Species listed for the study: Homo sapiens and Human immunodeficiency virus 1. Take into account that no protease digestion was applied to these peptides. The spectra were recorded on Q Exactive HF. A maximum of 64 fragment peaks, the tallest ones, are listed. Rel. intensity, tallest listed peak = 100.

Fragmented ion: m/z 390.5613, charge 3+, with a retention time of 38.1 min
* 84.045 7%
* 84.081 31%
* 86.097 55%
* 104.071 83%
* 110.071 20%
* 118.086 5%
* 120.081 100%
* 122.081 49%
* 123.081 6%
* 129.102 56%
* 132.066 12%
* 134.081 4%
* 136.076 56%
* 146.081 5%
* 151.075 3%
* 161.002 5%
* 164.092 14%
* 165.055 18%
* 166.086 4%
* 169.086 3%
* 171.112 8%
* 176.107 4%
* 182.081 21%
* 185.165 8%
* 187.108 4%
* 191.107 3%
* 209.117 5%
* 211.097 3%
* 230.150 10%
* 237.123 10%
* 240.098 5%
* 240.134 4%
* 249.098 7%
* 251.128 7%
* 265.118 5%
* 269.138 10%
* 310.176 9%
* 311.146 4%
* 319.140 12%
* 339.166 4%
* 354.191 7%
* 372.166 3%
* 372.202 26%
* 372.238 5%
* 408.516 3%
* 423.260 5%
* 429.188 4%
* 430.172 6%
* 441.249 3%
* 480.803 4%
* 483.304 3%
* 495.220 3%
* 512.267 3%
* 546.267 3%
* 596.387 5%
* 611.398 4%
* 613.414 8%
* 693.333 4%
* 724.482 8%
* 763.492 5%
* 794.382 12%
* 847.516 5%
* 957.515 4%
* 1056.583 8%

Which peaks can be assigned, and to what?
  182.081 y_1
  957.515 y_7
  1056.583 y_8
  483.304 b_4
  596.387 b_5
  724.482 b_6
  185.165 a_2
  84.081 immonium K-NH3
  86.097 immonium L/I
  136.076 immonium Y

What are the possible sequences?
LVRNIKTYY
Est. probability: 99%
Could also be: nothing close

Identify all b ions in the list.
b4, b5 and b6.

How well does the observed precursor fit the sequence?
Expected m/z 390.5608; deviation +1.4 ppm.

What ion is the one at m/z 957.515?
Assignment for m/z 957.515: y_7, i.e. the last 7 residues (RNIKTYY), charge 1+.

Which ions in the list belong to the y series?
y1, y7 and y8.